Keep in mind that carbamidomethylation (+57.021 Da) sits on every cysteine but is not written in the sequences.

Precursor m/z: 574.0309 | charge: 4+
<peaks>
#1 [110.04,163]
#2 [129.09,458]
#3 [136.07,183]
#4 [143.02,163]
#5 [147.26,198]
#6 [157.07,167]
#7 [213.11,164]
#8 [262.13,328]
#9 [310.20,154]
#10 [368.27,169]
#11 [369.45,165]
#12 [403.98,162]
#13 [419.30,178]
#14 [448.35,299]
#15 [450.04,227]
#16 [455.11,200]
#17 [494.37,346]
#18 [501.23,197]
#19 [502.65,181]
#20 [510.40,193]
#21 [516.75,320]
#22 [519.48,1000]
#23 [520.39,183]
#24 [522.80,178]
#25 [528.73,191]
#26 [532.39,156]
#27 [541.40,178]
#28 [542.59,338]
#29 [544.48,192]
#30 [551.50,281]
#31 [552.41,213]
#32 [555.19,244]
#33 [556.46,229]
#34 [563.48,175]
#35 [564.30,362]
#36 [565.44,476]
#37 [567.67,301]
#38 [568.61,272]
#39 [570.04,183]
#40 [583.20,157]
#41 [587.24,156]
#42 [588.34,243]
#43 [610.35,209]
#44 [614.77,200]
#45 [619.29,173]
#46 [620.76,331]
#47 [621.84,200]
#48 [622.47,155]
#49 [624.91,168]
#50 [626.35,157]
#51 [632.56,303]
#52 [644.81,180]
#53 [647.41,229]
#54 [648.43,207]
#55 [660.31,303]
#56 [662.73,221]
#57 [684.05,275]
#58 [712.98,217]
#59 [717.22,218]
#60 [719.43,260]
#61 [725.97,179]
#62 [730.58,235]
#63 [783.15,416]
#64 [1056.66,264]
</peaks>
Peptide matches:
1. QSSRPLDASGGISGSSSSLAADSR	0.90
Error: +0.1 ppm | Matched intensity: 21% | Bond coverage: 8 of 23 | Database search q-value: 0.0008 | Taxon: Toxoplasma gondii | Observed mass: 2292.094 Da
Peak identities:
519.48	y5
262.13	y2
632.56	y6
448.35	y4
1056.66	b11
719.43	y7
556.46	b5
520.39	y5 isotope
619.29	y13^2+
403.98	y8^2+

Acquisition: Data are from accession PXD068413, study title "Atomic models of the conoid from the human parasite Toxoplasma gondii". Organism(s): Toxoplasma gondii. Peptides were generated by digestion with trypsin. Note that the instrument was Orbitrap Eclipse. Fragment m/z values are accurate only to about 0.5.